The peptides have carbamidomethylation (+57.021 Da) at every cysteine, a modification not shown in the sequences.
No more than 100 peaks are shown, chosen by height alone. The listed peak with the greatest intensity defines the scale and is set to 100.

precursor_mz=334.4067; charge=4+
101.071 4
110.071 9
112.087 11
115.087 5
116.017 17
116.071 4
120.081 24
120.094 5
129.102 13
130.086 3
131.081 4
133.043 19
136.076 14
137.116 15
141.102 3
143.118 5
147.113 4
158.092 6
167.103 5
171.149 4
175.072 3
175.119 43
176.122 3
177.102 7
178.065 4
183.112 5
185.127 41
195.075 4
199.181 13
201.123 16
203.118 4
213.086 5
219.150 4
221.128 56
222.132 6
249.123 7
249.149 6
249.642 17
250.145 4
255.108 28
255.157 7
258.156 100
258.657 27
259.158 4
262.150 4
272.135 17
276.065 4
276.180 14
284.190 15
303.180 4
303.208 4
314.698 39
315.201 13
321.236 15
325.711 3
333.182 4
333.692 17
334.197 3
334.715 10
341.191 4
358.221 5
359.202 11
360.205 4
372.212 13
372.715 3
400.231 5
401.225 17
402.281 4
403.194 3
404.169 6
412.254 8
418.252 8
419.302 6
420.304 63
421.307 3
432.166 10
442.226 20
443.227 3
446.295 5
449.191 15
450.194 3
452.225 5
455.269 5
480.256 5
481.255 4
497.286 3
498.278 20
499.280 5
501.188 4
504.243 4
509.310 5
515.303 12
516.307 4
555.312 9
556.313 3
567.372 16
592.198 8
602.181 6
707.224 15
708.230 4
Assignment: DRCCDIPSRR
Estimated confidence: 0.99
Chemical formula: C50H87N21O18S2
Matched intensity: 42%
Protein match: Collagen alpha-1(XII) chain (COL12A1, Q99715)
Residues whose order the peaks leave open: D1-R2, S8-R9
Peak assignments: 112.087 is imm R-NH3 | 133.043 is imm C(cam) | 158.092 is y1-NH3 | 175.119 is y1 | 176.122 is y1 13C | 249.149 is y4-H2O++ | 249.642 is y4-NH3++ | 250.145 is y4-NH3++ 13C | 255.108 is b2-NH3 | 258.156 is y4++ | 258.657 is y4++ 13C | 259.158 is y4++ 13C2 | 272.135 is b2 | 314.698 is y5++ | 315.201 is y5++ 13C | 341.191 is int(PSR) | 372.212 is y6++ | 372.715 is y6++ 13C | 401.225 is y3-NH3 | 404.169 is a3 | 418.252 is y3 | 432.166 is b3 | 452.225 is y7++ | 498.278 is y4-NH3 | 499.280 is y4-NH3 13C | 515.303 is y4 | 516.307 is y4 13C | 592.198 is b4 | 707.224 is b5 | 708.230 is b5 13C

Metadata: Sample origin: Homo sapiens. Sample details: material: breast tumour tissue (FFPE) spiked with super-SILAC mix. The protease used was trypsin. Precursor fragmentation: HCD.